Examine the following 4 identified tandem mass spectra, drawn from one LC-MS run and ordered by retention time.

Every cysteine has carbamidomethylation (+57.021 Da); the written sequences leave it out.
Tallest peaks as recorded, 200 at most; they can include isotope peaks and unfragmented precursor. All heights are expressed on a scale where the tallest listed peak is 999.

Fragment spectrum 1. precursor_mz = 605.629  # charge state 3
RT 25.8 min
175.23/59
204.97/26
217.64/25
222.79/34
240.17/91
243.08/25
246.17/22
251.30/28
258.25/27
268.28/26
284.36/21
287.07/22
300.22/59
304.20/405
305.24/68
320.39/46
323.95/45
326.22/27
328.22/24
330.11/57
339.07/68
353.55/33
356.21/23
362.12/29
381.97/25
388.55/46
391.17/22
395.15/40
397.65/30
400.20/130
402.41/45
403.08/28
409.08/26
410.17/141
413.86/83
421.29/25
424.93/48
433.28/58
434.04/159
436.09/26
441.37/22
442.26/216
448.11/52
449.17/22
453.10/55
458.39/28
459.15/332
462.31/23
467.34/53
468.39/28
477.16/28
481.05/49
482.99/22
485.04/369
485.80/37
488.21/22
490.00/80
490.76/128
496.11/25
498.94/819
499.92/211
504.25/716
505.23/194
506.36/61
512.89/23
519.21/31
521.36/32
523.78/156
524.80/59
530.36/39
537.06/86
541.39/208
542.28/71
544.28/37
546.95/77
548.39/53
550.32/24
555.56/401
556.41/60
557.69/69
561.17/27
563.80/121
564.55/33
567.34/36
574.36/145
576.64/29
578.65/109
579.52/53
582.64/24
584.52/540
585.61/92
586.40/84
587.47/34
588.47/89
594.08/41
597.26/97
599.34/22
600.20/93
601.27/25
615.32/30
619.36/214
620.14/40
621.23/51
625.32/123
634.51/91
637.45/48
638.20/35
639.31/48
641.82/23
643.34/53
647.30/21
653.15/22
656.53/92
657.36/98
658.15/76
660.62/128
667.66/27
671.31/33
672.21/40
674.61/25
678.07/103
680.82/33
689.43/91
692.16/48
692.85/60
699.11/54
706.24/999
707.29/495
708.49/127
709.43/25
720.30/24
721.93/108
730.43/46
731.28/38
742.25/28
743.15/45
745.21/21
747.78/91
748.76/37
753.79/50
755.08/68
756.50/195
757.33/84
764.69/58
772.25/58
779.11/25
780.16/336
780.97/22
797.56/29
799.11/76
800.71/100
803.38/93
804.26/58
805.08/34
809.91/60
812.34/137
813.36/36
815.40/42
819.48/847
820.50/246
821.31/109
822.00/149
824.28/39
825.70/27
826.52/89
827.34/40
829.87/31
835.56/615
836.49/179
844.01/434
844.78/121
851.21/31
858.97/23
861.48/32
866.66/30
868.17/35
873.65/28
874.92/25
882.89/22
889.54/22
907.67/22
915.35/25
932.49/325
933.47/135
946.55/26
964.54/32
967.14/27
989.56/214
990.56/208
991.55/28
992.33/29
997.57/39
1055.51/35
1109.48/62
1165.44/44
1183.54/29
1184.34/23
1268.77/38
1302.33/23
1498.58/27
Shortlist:
- KQVEGM[Oxidation]HGLISDAEER	secure
Peak identities: y1 at 175.23, b2-NH3 at 240.17, y2 at 304.20, b3 at 356.21, y7++ at 410.17, b7++ at 413.86, b8++ at 442.26, b9-H2O++ at 490.00, b9++ at 498.94, y4 at 504.25, y4 M+1 at 505.23, b10++ at 555.56, y10++ at 563.80, y5 at 619.36, b12++ at 656.53, b6 at 689.43, y6 at 706.24, y6 M+1 at 707.29, b14++ at 756.50, y14++ at 780.16, y7 at 819.48, y7 M+1 at 820.50, b7 at 826.52, b7 M+1 at 827.34, y15++ at 844.01, y8 at 932.49, y8 M+1 at 933.47, y9 at 989.56

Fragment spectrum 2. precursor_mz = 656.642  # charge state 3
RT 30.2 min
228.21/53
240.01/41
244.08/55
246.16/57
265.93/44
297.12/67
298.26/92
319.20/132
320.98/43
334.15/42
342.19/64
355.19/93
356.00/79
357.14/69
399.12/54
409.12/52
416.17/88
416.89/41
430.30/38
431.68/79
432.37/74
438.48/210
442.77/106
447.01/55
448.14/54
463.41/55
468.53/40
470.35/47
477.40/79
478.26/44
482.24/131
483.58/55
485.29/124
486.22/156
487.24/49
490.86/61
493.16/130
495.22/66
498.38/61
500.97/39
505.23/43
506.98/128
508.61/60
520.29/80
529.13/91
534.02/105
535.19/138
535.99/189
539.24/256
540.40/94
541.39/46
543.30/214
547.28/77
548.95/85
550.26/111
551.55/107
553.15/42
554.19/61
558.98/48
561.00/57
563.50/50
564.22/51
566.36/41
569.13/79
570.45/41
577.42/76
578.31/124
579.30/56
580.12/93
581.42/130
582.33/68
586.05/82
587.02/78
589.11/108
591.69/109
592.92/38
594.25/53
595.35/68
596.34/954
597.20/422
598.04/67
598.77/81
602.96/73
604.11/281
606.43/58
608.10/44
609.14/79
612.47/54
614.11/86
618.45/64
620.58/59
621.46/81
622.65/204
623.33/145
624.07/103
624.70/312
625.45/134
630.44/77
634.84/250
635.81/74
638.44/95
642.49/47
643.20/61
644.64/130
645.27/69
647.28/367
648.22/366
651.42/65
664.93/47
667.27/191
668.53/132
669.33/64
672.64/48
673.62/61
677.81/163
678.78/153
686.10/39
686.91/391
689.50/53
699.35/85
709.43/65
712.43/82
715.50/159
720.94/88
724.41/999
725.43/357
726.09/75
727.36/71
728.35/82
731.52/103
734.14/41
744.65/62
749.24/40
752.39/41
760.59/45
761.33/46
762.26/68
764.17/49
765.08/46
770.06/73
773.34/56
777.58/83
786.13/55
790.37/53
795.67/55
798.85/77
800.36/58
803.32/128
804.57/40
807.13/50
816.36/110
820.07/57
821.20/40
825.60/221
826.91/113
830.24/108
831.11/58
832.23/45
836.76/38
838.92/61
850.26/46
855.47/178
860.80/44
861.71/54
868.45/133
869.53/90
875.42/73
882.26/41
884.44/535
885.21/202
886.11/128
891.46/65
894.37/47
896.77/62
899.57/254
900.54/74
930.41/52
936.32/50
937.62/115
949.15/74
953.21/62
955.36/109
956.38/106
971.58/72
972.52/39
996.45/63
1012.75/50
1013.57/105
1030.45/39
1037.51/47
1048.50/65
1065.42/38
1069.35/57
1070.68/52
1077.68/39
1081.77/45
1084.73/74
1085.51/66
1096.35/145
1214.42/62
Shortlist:
- SGGGGGGRISLGGACGAGGYGSR	secure
Peak identities: y3 at 319.20, b6-H2O at 355.19, b7 at 430.30, y9++ at 442.77, y4 at 482.24, y11++ at 506.98, b14-H2O++ at 534.02, y12++ at 535.19, y5 at 539.24, y5 M+1 at 540.40, y6-H2O at 578.31, y6 at 596.34, y6 M+1 at 597.20, y7 at 667.27, b17++ at 686.91, b9 at 699.35, b18++ at 715.50, y8 at 724.41, y8 M+1 at 725.43, b20++ at 825.60, y18++ at 826.91, y19++ at 855.47, y9 at 884.44, b11 at 899.57, b11 M+1 at 900.54, y10 at 955.36, b13 at 1013.57

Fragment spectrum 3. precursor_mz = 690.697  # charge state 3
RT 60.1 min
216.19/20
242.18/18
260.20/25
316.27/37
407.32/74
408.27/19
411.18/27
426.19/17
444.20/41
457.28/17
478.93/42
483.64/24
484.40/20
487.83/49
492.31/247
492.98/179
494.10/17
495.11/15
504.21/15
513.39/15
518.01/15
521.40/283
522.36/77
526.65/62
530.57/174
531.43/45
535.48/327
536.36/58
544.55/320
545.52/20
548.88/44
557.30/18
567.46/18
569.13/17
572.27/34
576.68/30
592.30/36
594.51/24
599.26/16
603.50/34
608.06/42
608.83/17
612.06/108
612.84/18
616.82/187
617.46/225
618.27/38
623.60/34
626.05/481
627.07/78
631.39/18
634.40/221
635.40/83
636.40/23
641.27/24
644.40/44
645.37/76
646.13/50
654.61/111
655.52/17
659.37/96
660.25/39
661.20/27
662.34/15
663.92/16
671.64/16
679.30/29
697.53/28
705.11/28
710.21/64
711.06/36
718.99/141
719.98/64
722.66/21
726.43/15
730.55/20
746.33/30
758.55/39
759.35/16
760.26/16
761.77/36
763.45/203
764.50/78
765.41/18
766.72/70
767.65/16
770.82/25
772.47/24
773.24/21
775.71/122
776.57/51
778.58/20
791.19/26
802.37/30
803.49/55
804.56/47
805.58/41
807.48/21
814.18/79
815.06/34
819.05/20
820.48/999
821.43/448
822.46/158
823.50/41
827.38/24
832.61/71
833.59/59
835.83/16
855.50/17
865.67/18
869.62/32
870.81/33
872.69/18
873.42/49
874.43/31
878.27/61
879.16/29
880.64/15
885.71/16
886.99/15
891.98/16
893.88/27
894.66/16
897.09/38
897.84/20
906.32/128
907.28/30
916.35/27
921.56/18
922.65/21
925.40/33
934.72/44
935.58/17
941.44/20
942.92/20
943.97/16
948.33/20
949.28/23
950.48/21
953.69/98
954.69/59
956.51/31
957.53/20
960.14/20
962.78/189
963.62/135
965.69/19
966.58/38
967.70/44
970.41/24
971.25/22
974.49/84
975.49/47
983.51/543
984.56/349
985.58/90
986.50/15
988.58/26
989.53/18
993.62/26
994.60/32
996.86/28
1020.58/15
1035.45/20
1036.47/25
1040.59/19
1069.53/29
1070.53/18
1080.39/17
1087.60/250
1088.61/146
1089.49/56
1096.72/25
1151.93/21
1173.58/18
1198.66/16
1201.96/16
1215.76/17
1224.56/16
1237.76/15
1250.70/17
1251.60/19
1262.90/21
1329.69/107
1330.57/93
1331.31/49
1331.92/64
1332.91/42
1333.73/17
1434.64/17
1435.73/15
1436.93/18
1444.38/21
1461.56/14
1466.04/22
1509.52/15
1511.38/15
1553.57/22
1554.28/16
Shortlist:
- SDLQSKVDTLYGEINFLK	secure
Peak identities: y2 at 260.20, y3 at 407.32, y3 M+1 at 408.27, b4 at 444.20, y8++ at 492.31, y4 at 521.40, y4 M+1 at 522.36, b10-H2O++ at 535.48, b10++ at 544.55, y9++ at 548.88, b11-H2O++ at 616.82, b11++ at 626.05, y5 at 634.40, y5 M+1 at 635.40, b12++ at 654.61, b6 at 659.37, b6 M+1 at 660.25, b13++ at 718.99, y6 at 763.45, y6 M+1 at 764.50, b14++ at 775.71, y7-NH3 at 803.49, y7 at 820.48, y7 M+1 at 821.43, b8 at 873.42, b8 M+1 at 874.43, b16++ at 906.32, b17-H2O++ at 953.69, b9-H2O at 956.51, b9-H2O M+1 at 957.53, b17++ at 962.78, b9 at 974.49, b9 M+1 at 975.49, y8 at 983.51, y8 M+1 at 984.56, b10 at 1087.60, b10 M+1 at 1088.61, y9 at 1096.72

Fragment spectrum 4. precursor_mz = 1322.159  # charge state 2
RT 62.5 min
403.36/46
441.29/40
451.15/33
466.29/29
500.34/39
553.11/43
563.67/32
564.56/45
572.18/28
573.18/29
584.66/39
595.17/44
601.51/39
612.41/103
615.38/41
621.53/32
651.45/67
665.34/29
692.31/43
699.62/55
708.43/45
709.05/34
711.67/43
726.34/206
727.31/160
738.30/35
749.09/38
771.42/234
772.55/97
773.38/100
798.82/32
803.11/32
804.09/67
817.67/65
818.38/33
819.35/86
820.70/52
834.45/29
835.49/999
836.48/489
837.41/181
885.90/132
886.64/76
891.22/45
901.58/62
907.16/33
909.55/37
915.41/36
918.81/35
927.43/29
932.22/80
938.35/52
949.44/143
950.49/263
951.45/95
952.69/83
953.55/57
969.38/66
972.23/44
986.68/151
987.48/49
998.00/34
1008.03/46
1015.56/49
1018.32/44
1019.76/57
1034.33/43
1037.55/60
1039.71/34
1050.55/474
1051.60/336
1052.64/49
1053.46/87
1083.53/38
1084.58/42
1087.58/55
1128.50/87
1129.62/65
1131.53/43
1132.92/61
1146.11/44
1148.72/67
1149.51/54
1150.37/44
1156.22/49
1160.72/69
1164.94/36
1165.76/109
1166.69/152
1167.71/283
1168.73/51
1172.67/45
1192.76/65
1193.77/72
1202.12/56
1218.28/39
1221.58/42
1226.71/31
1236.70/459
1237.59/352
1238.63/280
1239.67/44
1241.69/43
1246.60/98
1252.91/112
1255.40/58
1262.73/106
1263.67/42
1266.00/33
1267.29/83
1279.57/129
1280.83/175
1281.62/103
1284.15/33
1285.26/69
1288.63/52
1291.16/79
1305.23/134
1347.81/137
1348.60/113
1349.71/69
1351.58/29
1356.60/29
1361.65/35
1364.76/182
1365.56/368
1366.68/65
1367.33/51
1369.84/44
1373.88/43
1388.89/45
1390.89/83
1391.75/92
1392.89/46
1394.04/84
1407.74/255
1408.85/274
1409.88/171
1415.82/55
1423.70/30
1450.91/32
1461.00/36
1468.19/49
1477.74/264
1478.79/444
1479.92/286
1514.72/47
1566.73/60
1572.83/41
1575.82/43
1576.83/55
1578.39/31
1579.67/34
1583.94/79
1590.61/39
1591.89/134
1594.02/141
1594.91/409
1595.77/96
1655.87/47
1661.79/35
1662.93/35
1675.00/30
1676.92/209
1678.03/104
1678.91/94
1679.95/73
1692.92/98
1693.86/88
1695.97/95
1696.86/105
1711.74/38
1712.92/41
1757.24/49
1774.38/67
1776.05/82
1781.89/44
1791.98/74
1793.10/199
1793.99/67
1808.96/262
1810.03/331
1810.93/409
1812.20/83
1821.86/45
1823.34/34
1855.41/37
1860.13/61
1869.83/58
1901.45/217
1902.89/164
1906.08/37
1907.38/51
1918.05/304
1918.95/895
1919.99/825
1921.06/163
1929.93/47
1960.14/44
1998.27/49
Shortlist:
- IEQQLNPETLLQWTNPSTM[Oxidation]ANAK	secure
Peak identities: y4 at 403.36, b5 at 612.41, y6 at 651.45, b6-H2O at 708.43, b6 at 726.34, y7 at 738.30, y8-NH3 at 818.38, y8 at 835.49, y8 M+1 at 836.48, y9 at 949.44, y10 at 1050.55, y10 M+1 at 1051.60, b9 at 1053.46, b10-H2O at 1148.72, b10 at 1166.69, y11 at 1236.70, y11 M+1 at 1237.59, b11-NH3 at 1262.73, b11-NH3 M+1 at 1263.67, y12 at 1364.76, b12 at 1407.74, b12 M+1 at 1408.85, y13 at 1477.74, y14-H2O at 1572.83, b13-H2O at 1575.82, b13-NH3 at 1576.83, b13 at 1594.02, b14-H2O at 1676.92, b14-H2O M+1 at 1678.03, b15-NH3 at 1791.98, b15 at 1808.96, b15 M+1 at 1810.03, b16 at 1906.08, y17 at 1918.05

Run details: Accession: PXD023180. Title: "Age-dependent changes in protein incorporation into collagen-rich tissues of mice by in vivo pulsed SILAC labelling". The analysed material came from Mus musculus. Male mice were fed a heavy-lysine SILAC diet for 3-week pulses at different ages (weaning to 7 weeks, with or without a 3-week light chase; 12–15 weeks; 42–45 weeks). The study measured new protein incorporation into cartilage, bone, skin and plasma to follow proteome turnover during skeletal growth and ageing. Sample details: treatment: pulsed SILAC heavy lysine diet. For digestion, trypsin was used. Peptides were fragmented with CID. Fragment masses are of low resolution, good to about 0.5 m/z.